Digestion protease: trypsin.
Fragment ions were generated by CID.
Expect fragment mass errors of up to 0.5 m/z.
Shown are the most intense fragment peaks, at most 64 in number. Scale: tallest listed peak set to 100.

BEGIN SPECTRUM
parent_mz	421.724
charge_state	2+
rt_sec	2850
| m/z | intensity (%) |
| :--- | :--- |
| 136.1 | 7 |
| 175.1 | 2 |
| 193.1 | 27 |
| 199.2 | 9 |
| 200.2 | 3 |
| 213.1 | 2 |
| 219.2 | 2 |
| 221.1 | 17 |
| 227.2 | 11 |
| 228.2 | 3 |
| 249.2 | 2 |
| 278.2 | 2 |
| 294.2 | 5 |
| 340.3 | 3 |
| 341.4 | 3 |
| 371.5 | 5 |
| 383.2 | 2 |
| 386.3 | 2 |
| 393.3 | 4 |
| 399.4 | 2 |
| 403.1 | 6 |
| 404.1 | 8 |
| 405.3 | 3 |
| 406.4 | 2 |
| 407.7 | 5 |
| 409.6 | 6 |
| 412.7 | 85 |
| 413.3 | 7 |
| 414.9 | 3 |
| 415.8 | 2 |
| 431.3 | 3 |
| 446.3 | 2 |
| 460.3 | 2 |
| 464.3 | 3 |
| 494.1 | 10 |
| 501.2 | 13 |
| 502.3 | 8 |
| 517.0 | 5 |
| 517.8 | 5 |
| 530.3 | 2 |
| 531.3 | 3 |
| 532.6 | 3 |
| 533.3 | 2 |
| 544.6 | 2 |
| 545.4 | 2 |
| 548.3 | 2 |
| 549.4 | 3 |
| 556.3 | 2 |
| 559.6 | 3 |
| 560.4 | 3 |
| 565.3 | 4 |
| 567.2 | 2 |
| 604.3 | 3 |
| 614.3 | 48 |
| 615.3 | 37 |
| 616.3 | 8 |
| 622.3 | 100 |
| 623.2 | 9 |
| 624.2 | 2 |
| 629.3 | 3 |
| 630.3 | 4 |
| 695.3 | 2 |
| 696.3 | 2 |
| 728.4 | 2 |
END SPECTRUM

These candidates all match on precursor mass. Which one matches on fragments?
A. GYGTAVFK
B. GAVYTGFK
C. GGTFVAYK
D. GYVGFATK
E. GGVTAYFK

Result: A, GYGTAVFK. Matched b and y fragment ions: 9 for A, 6 for B, 4 for C, 4 for D and 7 for E.

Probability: 0.99
What each peak is:
136.1,imm. Y
193.1,a2
221.1,b2
278.2,b3
294.2,y2
393.3,y3
412.7,parent-18(2+)
464.3,y4
531.3,b6-18
549.4,b6
565.3,y5
604.3,y6-18
622.3,y6
623.2,y6 iso1
696.3,b7